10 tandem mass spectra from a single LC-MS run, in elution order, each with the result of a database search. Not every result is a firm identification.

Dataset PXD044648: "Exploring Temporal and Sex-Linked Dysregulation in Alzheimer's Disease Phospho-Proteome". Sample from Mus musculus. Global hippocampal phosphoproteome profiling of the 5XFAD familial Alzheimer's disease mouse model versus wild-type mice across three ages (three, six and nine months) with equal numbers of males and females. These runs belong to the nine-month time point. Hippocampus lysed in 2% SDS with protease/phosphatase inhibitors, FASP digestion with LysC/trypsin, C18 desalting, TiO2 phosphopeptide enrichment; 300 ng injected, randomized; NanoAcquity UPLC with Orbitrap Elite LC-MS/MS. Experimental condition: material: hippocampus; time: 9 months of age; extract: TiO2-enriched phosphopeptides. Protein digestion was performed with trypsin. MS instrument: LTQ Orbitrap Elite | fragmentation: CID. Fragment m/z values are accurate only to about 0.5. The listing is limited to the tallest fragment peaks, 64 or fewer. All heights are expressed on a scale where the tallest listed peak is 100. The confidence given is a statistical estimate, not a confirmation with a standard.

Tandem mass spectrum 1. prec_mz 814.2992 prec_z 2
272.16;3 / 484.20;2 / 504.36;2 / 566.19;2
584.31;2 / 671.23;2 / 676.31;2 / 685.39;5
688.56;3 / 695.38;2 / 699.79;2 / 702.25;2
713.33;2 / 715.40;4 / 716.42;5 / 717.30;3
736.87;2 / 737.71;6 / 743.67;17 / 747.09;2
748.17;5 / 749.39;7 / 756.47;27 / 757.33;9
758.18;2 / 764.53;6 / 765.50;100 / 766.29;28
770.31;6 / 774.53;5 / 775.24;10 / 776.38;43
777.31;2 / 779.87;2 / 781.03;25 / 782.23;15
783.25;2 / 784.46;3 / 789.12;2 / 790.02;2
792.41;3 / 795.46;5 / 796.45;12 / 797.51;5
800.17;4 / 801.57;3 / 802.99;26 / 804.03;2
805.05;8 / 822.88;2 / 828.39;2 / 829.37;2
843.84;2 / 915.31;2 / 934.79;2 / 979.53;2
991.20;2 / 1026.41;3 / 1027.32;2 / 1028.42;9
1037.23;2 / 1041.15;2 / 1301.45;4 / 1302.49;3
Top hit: GPGDGAEEDES[Phospho]NTGGR
Reliability: fairly confident
Other contenders: none close
Monoisotopic mass: 1626.5795 Da; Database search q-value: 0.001; Residues whose order the peaks leave open: G1-D4, G5-E8, S11-R16
Peak assignments: 272.16: y3-NH3, 671.23: y6, 695.38: b8-H2O, 702.25: y7-H3PO4, 713.33: b8, 765.50: prec-H3PO4^2, 805.05: prec-H2O^2, 828.39: b9, 915.31: y8, 1301.45: y12, 1302.49: y12+i

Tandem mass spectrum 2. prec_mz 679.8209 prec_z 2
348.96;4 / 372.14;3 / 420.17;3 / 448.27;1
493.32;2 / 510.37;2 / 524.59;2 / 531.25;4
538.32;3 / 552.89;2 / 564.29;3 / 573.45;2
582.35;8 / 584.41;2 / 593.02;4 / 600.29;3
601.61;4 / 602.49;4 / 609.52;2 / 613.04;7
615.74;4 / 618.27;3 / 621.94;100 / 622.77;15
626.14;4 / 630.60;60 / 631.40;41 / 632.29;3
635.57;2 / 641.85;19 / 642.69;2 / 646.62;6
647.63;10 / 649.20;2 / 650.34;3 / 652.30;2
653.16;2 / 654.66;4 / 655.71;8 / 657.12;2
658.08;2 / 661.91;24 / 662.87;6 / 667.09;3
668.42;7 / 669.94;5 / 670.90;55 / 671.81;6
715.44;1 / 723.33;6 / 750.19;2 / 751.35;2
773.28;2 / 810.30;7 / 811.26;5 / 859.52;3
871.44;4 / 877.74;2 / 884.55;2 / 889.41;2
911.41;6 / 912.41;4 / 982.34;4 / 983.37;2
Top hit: VGGYATSPSS[Phospho]PKK
Reliability: leaning
Other contenders: VGGYATSPS[Phospho]SPKK, doubtful
Positional isomers that this scan does not fully resolve.
Peak assignments for the first candidate: 372.14: y3, 420.17: a5, 531.25: b6-H2O, 618.27: b7-H2O, 626.14: y5, 670.90: prec-H2O^2, 723.33: y6, 810.30: y7, 811.26: y7+i, 884.55: y9-H3PO4, 889.41: b10-H3PO4, 911.41: y8, 912.41: y8+i, 982.34: y9, 983.37: y9+i

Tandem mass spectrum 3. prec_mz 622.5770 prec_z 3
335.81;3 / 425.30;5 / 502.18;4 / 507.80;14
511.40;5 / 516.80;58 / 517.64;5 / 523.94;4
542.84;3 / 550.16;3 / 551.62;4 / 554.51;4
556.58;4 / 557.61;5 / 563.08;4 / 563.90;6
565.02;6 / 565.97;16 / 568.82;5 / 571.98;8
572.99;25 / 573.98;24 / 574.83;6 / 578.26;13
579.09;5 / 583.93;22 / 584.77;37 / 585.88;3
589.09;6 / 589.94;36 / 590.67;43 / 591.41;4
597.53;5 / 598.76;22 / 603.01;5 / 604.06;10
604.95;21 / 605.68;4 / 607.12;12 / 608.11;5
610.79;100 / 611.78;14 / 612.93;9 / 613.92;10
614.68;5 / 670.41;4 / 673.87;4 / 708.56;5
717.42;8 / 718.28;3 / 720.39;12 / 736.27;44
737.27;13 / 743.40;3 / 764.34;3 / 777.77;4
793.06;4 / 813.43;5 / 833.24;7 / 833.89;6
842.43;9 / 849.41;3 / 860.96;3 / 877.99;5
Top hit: ESSESTNT[Phospho]TIEDEDTK
Reliability: tentative
Other contenders: ESSEST[Phospho]NTTIEDEDTK, doubtful; ESSESTNTT[Phospho]IEDEDTK, doubtful; ESSES[Phospho]TNTTIEDEDTK, doubtful
Positional isomers that this scan does not fully resolve.
Peak assignments for the first candidate: 516.80: b10-H3PO4^2, 565.97: b10^2, 589.94: prec-H3PO4^3, 607.12: y5, 608.11: y5+i, 736.27: y6, 737.27: y6+i, 849.41: y7

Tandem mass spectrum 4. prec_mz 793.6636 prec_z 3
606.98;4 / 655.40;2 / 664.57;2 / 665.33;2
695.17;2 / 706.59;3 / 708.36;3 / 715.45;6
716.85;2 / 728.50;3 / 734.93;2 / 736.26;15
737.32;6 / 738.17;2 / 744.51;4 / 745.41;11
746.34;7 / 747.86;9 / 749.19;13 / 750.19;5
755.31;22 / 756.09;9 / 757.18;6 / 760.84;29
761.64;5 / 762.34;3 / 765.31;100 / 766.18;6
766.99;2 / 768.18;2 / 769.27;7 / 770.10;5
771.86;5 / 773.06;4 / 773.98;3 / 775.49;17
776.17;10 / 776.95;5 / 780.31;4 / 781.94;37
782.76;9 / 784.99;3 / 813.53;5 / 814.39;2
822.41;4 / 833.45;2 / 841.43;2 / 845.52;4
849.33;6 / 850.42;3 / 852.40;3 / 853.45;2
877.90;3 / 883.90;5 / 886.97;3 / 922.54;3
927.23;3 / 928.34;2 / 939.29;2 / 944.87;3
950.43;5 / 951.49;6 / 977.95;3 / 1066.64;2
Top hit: NDGVKES[Phospho]SESTNTTIEDEDTK
Reliability: tentative
Other contenders: NDGVKESS[Phospho]ESTNTTIEDEDTK, doubtful; NDGVKESSES[Phospho]TNTTIEDEDTK, doubtful; NDGVKESSEST[Phospho]NTTIEDEDTK, doubtful
Positional isomers that this scan does not fully resolve.
Peak assignments for the first candidate: 716.85: b14-H3PO4^2, 736.26: y6, 737.32: y6+i, 765.31: b14^2, 849.33: y7, 850.42: y7+i, 950.43: y8

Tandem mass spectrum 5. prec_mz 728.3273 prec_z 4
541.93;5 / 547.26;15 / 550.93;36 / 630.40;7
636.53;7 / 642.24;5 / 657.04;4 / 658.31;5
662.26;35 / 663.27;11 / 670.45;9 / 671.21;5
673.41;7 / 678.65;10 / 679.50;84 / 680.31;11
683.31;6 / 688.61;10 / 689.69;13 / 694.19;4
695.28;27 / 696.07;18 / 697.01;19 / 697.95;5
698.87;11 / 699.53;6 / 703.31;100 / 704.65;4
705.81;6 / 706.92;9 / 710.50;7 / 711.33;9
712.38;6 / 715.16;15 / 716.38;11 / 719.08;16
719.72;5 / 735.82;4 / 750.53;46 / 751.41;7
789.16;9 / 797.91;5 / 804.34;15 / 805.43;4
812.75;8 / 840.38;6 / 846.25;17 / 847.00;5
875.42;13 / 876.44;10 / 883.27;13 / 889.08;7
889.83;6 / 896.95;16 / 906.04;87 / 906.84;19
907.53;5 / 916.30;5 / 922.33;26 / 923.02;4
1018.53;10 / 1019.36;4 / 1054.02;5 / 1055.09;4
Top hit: KAEGAGTEEEGT[Phospho]PKESEPQAAADATEVK
Reliability: tentative
Other contenders: KAEGAGT[Phospho]EEEGTPKESEPQAAADATEVK, doubtful
Positional isomers that this scan does not fully resolve.
Peak assignments for the first candidate: 547.26: y5, 550.93: y11^2, 662.26: y6, 663.27: y6+i, 679.50: b19^3, 750.53: b22^3, 797.91: b15^2, 804.34: y8, 805.43: y8+i, 846.25: b25^3, 875.42: y9, 896.95: b17-H2O^2, 906.04: b17^2, 1018.53: b19^2, 1054.02: b20^2

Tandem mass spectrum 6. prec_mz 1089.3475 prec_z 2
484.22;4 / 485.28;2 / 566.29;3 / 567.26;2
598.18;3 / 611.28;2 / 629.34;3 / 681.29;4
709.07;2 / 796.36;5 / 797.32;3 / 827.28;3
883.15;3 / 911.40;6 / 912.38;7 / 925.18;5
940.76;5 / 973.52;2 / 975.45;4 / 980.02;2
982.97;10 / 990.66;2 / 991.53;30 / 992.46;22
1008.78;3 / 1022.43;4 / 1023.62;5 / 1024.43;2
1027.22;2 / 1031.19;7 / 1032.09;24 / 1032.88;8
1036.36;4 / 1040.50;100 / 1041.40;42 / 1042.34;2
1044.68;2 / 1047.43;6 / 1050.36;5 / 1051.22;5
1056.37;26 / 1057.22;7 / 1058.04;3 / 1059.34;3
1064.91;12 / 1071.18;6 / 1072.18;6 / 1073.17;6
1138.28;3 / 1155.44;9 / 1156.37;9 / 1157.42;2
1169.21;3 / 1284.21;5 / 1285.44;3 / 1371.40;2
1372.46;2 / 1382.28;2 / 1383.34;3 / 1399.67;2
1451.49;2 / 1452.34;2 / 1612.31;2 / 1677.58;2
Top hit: SLDS[Phospho]DES[Phospho]EDEDDDYQQK
Reliability: tentative
Other contenders: S[Phospho]LDSDES[Phospho]EDEDDDYQQK, doubtful
Positional isomers that this scan does not fully resolve.
Peak assignments for the first candidate: 566.29: y4, 598.18: b5, 629.34: b6-H3PO4, 681.29: y5, 911.40: y7, 925.18: b8-H3PO4, 1022.43: y8-H2O, 1138.28: b9, 1155.44: y9, 1382.28: b11, 1451.49: y11, 1452.34: y11+i, 1612.31: b13

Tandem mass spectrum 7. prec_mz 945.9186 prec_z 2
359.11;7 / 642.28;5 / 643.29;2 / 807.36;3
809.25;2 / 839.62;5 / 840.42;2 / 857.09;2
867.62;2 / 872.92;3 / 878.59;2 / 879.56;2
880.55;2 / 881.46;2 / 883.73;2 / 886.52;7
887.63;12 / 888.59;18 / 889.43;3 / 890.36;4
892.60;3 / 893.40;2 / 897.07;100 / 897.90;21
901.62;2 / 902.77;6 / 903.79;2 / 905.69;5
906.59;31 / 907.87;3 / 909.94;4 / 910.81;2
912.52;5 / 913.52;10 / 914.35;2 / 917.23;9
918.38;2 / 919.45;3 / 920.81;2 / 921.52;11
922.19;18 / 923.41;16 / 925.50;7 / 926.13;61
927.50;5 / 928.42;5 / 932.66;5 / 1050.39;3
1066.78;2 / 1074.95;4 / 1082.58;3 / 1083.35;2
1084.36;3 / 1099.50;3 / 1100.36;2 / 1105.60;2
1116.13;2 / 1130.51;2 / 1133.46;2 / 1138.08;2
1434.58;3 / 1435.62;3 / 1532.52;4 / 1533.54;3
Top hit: DGKYDLDFKS[Phospho]PADPSR
Reliability: fairly confident
Other contenders: none close
Monoisotopic mass: 1889.8197 Da; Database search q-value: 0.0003; Residues whose order the peaks leave open: G2-D7, F8-K9, P11-D13, P14-R16
Peak assignments: 359.11: y3, 642.28: y6, 643.29: y6+i, 807.36: b7, 809.25: y7, 888.59: y15^2, 897.07: prec-H3PO4^2, 919.45: y8-H2O, 1082.58: b9, 1084.36: y9, 1434.58: b13-H3PO4, 1435.62: b13-H3PO4+i, 1532.52: b13, 1533.54: b13+i

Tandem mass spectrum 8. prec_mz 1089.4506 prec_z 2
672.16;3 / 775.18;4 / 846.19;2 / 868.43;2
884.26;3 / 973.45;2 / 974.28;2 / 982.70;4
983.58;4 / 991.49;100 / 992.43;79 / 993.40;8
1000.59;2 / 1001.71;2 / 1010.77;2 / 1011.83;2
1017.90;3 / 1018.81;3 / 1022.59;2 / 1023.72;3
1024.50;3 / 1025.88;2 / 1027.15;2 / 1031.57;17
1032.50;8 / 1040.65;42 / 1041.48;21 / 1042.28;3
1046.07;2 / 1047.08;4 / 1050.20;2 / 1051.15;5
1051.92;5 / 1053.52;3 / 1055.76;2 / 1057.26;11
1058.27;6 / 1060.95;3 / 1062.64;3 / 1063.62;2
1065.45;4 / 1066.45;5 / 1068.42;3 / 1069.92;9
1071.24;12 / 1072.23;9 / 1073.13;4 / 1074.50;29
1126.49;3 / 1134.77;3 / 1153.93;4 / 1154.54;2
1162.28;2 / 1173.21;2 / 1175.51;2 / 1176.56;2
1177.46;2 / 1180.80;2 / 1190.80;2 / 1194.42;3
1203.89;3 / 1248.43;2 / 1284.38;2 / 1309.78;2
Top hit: GSAEGS[Phospho]S[Phospho]DEEGKLVIDEPAK
Reliability: tentative
Other contenders: GS[Phospho]AEGSS[Phospho]DEEGKLVIDEPAK, doubtful; GS[Phospho]AEGS[Phospho]SDEEGKLVIDEPAK, doubtful
Positional isomers that this scan does not fully resolve.
Peak assignments for the first candidate: 1040.65: prec-H3PO4^2, 1068.42: b11-H3PO4, 1069.92: y10

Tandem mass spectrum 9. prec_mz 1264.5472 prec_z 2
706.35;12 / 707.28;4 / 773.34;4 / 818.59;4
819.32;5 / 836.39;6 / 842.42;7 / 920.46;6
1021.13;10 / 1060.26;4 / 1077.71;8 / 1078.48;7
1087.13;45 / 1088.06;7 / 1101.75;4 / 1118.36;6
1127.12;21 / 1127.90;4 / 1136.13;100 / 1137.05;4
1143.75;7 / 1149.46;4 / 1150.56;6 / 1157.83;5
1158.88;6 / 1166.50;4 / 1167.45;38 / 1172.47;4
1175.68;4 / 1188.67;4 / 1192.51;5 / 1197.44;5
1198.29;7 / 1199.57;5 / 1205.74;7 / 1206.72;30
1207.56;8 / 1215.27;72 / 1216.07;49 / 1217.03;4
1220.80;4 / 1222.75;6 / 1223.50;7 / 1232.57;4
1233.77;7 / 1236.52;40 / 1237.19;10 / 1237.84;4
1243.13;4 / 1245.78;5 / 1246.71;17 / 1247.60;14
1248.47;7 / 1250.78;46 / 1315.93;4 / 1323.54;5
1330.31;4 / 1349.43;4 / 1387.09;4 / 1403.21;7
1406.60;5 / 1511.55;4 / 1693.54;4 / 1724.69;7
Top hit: GSLPPAALESS[Phospho]DSTNTTIEDEDAK
Reliability: tentative
Other contenders: GSLPPAALES[Phospho]SDSTNTTIEDEDAK, tentative
Positional isomers that this scan does not fully resolve.
Peak assignments for the first candidate: 706.35: y6, 818.59: b9-H2O, 819.32: y7, 836.39: b9, 920.46: y8, 1021.13: y9, 1087.13: y21-H3PO4^2, 1127.12: y21-H2O^2, 1136.13: y21^2, 1215.27: prec-H3PO4^2, 1236.52: y11, 1323.54: y12, 1724.69: b18-H3PO4

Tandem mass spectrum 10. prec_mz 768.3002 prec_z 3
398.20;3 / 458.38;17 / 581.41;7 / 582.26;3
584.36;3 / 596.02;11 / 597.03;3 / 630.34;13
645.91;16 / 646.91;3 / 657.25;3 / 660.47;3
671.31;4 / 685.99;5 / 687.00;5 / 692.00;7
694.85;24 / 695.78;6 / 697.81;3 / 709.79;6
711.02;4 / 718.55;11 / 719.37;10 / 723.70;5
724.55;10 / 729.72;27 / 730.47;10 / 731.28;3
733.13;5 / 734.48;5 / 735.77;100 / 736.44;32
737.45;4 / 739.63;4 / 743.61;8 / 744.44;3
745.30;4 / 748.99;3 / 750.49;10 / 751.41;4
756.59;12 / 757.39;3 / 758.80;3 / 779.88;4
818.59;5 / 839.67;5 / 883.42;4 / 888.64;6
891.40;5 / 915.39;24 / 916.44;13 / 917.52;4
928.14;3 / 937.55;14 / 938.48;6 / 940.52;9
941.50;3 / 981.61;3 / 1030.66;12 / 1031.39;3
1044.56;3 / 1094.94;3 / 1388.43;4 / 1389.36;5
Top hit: RSGPSDEGEEEIEDDTVT[Phospho]NGS
Reliability: doubtful
Other contenders: RSGPSDEGEEEIEDDTVTNGS[Phospho], doubtful; RSGPSDEGEEEIEDDT[Phospho]VTNGS, doubtful
Positional isomers that this scan does not fully resolve.
Peak assignments for the first candidate: 458.38: y4, 729.72: b7, 735.77: prec-H3PO4^3, 756.59: y7-NH3, 888.64: y8, 1044.56: b10